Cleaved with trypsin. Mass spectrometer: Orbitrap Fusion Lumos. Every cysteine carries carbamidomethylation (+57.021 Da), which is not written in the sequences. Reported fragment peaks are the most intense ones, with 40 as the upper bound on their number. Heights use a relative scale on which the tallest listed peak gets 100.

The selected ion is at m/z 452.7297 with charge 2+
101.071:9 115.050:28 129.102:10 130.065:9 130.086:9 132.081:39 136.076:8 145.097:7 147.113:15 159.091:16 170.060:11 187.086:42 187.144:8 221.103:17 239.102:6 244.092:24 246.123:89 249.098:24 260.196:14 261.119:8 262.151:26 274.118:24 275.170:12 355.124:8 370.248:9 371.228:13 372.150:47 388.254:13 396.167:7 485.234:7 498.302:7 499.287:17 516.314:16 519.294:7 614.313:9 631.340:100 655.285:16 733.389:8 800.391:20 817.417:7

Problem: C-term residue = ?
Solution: It is lysine (K).

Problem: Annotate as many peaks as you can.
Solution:
ion	m/z
imm(Q)	101.07
y1-18	129.10
y1-17	130.09
y1	147.11
imm(W)	159.09
internal-DQ	244.09
a2	246.12
y2	260.20
b2	274.12
y3-17	371.23
internal-DQQ	372.15
y3	388.25
internal-DQQI	485.23
y4-18	498.30
y4-17	499.29
y4	516.31
y5-17	614.31
y5	631.34
y6-17	800.39
y6	817.42

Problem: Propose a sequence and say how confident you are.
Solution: SWDQQIK, probability 0.99

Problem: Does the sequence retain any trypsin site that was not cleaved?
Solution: There are none.

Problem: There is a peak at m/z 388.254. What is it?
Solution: m/z 388.254 is y3: the last 3 residues (QIK), charge 1+.